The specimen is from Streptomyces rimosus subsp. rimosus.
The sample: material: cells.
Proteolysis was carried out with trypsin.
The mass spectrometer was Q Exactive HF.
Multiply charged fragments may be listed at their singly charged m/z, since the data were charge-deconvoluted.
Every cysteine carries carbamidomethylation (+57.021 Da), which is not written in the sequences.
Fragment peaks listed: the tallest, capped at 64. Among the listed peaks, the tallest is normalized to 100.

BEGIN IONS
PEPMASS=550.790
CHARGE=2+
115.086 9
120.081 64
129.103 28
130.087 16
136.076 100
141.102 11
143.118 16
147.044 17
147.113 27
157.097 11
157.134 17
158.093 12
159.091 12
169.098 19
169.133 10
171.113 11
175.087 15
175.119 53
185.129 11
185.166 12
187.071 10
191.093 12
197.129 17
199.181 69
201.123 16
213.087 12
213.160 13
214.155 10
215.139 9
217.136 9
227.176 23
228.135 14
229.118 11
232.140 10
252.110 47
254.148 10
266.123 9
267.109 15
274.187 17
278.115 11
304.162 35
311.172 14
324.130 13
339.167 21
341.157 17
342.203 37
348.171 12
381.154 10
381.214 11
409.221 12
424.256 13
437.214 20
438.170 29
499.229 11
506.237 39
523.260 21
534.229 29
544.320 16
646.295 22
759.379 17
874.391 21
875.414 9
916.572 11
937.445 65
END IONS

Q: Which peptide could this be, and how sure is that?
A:
1. LLDLFASHQG (confidence 99%)

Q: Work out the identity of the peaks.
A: y3 (341.157) | y5 (499.229) | y6 (646.295) | y7 (759.379) | b2 (227.176) | b3 (342.203) | y2-NH3 (187.071) | y3-NH3 (324.130) | a2 (199.181) | imm F (120.081)